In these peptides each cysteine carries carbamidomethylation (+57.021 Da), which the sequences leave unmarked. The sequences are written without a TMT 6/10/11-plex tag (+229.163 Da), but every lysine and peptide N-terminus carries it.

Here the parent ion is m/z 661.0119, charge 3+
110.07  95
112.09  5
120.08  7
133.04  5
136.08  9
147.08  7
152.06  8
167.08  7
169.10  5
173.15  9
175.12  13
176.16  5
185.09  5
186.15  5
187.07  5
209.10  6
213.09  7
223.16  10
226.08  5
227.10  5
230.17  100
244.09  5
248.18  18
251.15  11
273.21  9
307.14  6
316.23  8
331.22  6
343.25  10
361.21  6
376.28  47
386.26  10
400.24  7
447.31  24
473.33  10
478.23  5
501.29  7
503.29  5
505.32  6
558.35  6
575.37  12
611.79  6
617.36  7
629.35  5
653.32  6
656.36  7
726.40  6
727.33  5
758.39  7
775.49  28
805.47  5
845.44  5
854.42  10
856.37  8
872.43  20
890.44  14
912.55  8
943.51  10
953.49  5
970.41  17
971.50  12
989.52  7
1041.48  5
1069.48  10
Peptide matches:
1. TS[Phospho]TQENVHLSQAK	80%
2. TST[Phospho]QENVHLSQAK	15%
These differ only in where the modification sits.
Species: Mus musculus
Assigned peaks (best match): immonium H = 110.07 | internal-HL-CO = 223.16 | internal-EN-H2O = 226.08 | tag ion = 230.17 | internal-EN = 244.09 | internal-HL = 251.15 | b1 = 331.22 | y1 = 376.28 | b2-H3PO4 = 400.24 | y2 = 447.31 | b3-H3PO4 = 501.29 | y3-NH3 = 558.35 | y3 = 575.37 | b4-H3PO4 = 629.35 | b4 = 727.33 | b5-H3PO4 = 758.39 | y5 = 775.49 | b5 = 856.37 | b6-H3PO4 = 872.43 | y6 = 912.55 | b6 = 970.41 | b7-H3PO4 = 971.50 | a7 = 1041.48 | b7 = 1069.48

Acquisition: The sample analysed here came from Mus musculus.